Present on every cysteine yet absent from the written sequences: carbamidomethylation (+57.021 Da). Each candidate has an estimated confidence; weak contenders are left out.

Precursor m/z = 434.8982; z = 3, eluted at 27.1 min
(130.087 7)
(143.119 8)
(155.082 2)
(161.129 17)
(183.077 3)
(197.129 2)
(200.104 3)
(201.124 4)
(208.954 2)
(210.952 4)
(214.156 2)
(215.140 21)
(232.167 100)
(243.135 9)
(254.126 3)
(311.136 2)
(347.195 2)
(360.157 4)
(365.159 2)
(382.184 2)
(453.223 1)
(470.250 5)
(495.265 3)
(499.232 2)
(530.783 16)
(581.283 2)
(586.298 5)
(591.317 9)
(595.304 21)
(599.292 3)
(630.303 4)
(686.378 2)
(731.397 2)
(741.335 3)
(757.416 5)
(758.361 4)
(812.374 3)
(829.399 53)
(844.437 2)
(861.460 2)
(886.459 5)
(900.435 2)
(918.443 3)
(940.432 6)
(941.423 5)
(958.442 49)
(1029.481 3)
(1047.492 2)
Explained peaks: -
Likeliest peptide: no peptide assigned
Precursor neutral mass: 1301.673 Da

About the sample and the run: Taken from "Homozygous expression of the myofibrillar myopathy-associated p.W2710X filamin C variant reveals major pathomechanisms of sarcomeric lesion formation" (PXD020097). The specimen is from Mus musculus. Recorded for this sample: material: soleus muscle fiber sarcoplasm, laser-microdissected; extract: tryptic digest. Digestion was done with trypsin. Which instrument? Q Exactive.